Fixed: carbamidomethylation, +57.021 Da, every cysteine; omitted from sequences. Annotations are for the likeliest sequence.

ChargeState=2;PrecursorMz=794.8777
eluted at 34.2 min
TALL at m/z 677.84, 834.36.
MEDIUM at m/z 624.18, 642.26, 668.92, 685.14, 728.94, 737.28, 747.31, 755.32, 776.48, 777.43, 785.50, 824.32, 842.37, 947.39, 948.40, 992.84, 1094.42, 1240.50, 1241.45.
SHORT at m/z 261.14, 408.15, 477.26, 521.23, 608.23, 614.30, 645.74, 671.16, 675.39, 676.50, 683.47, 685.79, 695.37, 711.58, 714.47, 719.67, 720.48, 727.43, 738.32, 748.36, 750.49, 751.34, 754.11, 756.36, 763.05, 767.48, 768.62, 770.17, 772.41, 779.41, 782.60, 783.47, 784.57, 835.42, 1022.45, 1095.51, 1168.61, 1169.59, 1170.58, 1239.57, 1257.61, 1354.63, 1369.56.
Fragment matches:
* 521.23 = y_4
* 747.31 = y_6
* 834.36 = y_7
* 947.39 = y_8
* 1094.42 = y_9
* 1257.61 = y_10
* 1354.63 = y_11
* 677.84 = y_11++
* 642.26 = b_5
* 755.32 = b_6
* 842.37 = b_7
* 1240.50 = y_10-NH3
* 477.26 = b_4-H2O
* 624.18 = b_5-H2O
* 737.28 = b_6-H2O
* 824.32 = b_7-H2O
* 614.30 = a_5
* 785.50 = parent-H2O++
* 738.32 = b_6-H2O isotope
* 748.36 = y_6 isotope
* 756.36 = b_6 isotope
* 835.42 = y_7 isotope
* 948.40 = y_8 isotope
* 1095.51 = y_9 isotope
Suggested sequence: SFPYFISPEQAM[Oxidation]R
Probability correct: 99%
Elemental formula: C73H105N17O21S
Error: +1.1 ppm
Bonds covered: 7 of 12
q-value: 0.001
Protein: Proteasome subunit alpha (prcA, P9WHU1)
Protein's organism: Mycobacterium tuberculosis
Residues the ladder does not order: S1-F2, P8-E9, Q10-R13

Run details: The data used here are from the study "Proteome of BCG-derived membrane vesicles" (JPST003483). Sample from Mycobacterium tuberculosis variant bovis BCG. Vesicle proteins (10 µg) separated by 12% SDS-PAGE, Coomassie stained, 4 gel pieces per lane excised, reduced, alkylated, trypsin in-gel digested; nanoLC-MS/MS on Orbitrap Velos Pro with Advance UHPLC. Conditions of this sample: strain: BCG; material: membrane vesicles; extract: SDS-PAGE in-gel tryptic digest. The protease here was trypsin. MS instrument: LTQ Orbitrap Velos Pro. The fragment scans are low resolution (about ±0.5 m/z).